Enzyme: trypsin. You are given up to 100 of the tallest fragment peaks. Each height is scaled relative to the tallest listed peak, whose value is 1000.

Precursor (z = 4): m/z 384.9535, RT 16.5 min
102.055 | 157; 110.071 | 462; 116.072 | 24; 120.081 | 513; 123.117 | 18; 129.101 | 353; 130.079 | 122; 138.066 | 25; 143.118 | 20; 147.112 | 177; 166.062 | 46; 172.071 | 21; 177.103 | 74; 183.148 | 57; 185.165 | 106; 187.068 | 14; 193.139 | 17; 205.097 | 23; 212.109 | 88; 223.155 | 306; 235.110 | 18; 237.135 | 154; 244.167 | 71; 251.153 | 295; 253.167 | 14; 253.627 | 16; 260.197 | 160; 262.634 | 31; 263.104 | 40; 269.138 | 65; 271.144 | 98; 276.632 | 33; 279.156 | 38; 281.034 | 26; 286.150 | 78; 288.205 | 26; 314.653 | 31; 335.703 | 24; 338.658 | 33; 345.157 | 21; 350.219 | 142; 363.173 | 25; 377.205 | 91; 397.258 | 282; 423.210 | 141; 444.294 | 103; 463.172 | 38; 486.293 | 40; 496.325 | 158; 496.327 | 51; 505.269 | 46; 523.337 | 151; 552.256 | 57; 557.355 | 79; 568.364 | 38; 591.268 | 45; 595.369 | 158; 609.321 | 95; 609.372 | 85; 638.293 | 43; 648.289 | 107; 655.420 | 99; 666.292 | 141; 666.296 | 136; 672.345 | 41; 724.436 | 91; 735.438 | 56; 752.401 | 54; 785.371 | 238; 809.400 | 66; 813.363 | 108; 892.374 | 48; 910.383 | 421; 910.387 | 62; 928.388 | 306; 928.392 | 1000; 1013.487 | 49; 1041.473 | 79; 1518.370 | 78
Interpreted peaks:
147.112 → y1
260.197 → y2
397.258 → y3
496.325 → y4
724.436 → y6
286.150 → b2
423.210 → b3
212.109 → b3^2
552.256 → b4
276.632 → b4^2
666.296 → b6
813.363 → b7
928.392 → b8
1041.473 → b9
129.101 → y1-18
591.268 → b5-18
648.289 → b6-18
910.383 → b8-18
102.055 → a1
785.371 → a7
1013.487 → a9
177.103 → int. GF-28
205.097 → int. GF
223.155 → int. HI-28
235.110 → int. FD-28
237.135 → int. VH
251.153 → int. HI
263.104 → int. FD
350.219 → int. LVH
110.071 → imm H
120.081 → imm F
Call: ERHEGGFDLVHIK
Reliability: 99%
Modified residues: none
Formula: C68H105N21O20
Precursor mass error: +0.3 ppm
Cleavages seen: 10 of 12
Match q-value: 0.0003
Precursor neutral mass: 1535.785 Da
Residues the ladder does not order: E1-R2